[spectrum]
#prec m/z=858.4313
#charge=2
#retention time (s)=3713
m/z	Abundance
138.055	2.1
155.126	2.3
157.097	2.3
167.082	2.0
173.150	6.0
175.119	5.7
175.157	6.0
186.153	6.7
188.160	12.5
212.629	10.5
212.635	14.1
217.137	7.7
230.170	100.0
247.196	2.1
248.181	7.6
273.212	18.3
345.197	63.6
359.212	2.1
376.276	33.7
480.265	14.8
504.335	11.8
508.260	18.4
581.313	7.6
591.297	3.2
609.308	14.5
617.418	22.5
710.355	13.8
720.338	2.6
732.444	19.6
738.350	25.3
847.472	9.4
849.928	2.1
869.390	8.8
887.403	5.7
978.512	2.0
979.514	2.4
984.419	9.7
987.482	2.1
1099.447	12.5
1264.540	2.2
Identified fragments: 230.17 -> whole tag | 345.20 -> b1 | 376.28 -> y1 | 738.35 -> b4 | 617.42 -> y3 | 732.44 -> y4 | 508.26 -> b2 | 480.27 -> a2 | 609.31 -> b3 | 710.36 -> a4 | 1099.45 -> b7 | 504.34 -> y2 | 984.42 -> b6 | 847.47 -> y5 | 869.39 -> b5 | 581.31 -> a3 | 591.30 -> b3-H2O | 720.34 -> b4-H2O | 979.51 -> y6+i | 978.51 -> y6
Assignment: [TMT6plex]-DYTEMN[Deamidated]DLQK[TMT6plex] 99%
Formula: C68[13C]8H120N14[15N]2O26S; Bonds covered: 9 of 9; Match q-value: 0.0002; Protein: Glutathione peroxidase 1 (Gpx1, P11352); Location: 53-62; Taxon: Mus musculus; Neutral mass: 1714.848 Da; Stretches of unproven order: none

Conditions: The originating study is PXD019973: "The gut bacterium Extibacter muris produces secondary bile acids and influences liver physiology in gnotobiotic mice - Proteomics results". The sample analysed here came from Mus musculus. Recorded for this sample: material: liver. The proteins had been digested by trypsin. MS used: Q Exactive HF.